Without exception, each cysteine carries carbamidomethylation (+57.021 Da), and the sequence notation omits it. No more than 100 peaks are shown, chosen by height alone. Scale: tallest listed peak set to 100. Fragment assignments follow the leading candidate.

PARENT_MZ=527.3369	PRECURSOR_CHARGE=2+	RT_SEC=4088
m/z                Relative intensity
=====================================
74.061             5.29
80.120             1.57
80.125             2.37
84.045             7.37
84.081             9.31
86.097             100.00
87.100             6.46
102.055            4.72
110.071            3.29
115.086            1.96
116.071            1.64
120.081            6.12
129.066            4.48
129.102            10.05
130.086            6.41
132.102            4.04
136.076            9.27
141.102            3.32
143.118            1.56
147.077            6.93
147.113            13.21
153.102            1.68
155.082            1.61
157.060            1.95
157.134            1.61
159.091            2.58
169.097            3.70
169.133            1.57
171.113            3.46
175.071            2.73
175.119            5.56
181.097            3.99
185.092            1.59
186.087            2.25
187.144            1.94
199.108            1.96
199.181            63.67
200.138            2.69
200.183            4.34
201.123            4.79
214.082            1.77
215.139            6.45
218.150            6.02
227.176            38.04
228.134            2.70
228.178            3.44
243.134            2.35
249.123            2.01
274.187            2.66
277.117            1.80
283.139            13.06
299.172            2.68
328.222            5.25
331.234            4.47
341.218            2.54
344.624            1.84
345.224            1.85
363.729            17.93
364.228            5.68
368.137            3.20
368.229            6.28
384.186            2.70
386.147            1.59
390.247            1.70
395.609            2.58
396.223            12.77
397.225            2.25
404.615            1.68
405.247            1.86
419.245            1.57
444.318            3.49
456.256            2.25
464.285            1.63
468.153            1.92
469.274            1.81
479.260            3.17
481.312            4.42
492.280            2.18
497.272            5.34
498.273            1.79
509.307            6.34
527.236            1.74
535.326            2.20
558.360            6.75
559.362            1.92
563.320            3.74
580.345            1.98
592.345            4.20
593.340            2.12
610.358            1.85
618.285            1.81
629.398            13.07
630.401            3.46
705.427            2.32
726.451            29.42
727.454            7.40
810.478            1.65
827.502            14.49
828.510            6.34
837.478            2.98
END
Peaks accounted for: y1 = 147.113; y2 = 218.150; y3 = 331.234; y4 = 444.318; y5 = 558.360; y6 = 629.398; y7 = 726.451; y7++ = 363.729; y8 = 827.502; b2 = 227.176; b3 = 328.222; b6 = 610.358; y1-H2O = 129.102; y1-NH3 = 130.086; y2-H2O = 200.138; y2-NH3 = 201.123; y8-NH3 = 810.478; y8-H2O++ = 405.247; b6-H2O = 592.345; b7-H2O = 705.427; a2 = 199.181; int. PA-CO = 141.102; int. PA = 169.097; int. TP-CO = 171.113; int. TP-H2O = 181.097; int. AN = 186.087; int. LT-CO = 187.144; int. TP = 199.108; int. LT = 215.139; int. NL = 228.134; int. PAN = 283.139; int. ANL = 299.172; int. NLL = 341.218; int. TPAN = 384.186; int. PANL = 396.223; int. PANLL = 509.307; int. PANLLA = 580.345; immonium T = 74.061; immonium K-NH3 = 84.081; immonium L/I = 86.097; immonium L/I isotope = 87.100; a2 isotope = 200.183; b2 isotope = 228.178; y7++ isotope = 364.228; int. PANL isotope = 397.225; y5 isotope = 559.362; y6 isotope = 630.401; y7 isotope = 727.454; y8 isotope = 828.510
Proposed sequence: LLTPANLLAK, 0.99
Modified residues: none; Formula: C49H88N12O13; Monoisotopic mass: 1052.6594 Da; Matched intensity: 76%; Cleavages seen: 8 of 9; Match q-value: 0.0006; Source protein: RuvB-like 1 (RUVBL1, Q9Y265); Location: 409-418; Neutral mass: 1052.659 Da

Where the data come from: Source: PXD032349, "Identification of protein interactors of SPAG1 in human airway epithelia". Sampled organism(s): Homo sapiens. Enzymatic digestion was performed using trypsin. Tandem mass spectra were obtained on Q Exactive HF by means of HCD fragmentation.